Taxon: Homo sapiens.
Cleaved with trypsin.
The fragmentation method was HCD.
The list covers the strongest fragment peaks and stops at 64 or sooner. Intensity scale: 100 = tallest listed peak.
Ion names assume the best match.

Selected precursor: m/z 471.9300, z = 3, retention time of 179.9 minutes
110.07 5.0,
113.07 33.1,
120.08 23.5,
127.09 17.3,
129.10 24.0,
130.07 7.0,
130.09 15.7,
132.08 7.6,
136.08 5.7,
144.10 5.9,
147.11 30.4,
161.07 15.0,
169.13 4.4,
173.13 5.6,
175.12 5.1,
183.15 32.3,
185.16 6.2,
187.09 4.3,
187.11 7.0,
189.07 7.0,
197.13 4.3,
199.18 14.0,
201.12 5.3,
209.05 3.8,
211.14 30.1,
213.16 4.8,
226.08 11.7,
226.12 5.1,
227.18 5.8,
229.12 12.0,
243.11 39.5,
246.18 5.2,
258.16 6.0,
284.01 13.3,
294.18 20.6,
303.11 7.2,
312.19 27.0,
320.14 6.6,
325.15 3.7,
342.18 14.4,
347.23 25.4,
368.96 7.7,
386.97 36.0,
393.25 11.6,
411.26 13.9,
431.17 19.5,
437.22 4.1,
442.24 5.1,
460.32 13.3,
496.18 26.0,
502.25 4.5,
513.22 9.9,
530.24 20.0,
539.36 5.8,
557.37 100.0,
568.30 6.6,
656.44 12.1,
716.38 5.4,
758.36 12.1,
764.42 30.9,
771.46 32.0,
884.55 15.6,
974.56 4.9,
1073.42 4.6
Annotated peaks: 129.10: y1-18; 130.09: y1-17; 147.11: y1; 161.07: a2; 189.07: b2; 246.18: y2; 294.18: internal PLT-18; 303.11: b3; 312.19: internal PLT; 342.18: internal NQV; 347.23: y3; 411.26: internal VPLT; 431.17: b4; 460.32: y4; 502.25: a5; 530.24: b5; 539.36: y5-18; 557.37: y5; 656.44: y6; 758.36: b7; 771.46: y7; 884.55: y8
Putative peptide: GMNQVLDVPLTVK
Reliability: almost certain, 99%
Modifications: none | Monoisotopic mass: 1412.7697 Da | Mass error: -1.1 ppm | Share of listed intensity explained: 47% | Backbone bonds with an ion: 11 of 12 | Source protein: tRNA-dihydrouridine(47) synthase [NAD(P)(+)]-like (DUS3L, Q96G46) | Residues: 423-435 | Protein's organism: Homo sapiens | Neutral mass: 1412.768 Da